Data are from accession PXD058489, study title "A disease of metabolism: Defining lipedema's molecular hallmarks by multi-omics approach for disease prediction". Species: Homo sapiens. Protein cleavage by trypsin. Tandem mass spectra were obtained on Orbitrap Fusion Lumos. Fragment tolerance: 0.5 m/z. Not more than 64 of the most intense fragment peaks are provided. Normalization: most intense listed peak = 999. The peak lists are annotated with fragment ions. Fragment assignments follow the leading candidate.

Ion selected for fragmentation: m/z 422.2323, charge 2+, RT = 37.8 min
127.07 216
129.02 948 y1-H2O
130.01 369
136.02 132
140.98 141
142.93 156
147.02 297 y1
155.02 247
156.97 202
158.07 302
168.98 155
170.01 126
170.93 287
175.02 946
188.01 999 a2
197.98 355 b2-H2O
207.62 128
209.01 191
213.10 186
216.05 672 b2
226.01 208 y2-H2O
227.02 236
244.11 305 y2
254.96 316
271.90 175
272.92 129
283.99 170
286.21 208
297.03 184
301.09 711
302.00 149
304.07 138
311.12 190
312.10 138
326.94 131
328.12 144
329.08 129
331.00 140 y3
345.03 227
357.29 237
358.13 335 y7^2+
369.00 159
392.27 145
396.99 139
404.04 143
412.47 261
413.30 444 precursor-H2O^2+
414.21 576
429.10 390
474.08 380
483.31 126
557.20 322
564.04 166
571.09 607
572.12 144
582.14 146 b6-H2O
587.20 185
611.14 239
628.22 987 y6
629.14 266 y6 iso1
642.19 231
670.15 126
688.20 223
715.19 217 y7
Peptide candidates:
#1 QSSPISPK - fairly high, 90%
Molecular formula: C36H62N10O13 | Precursor mass error: +0.3 ppm | Share of listed intensity explained: 35% | Protein: Thrombospondin type-1 domain-containing protein 1 (THSD1, Q9NS62) | Protein positions: 774-781 | Species: Homo sapiens | Order not fixed by the main ion series: S3-I5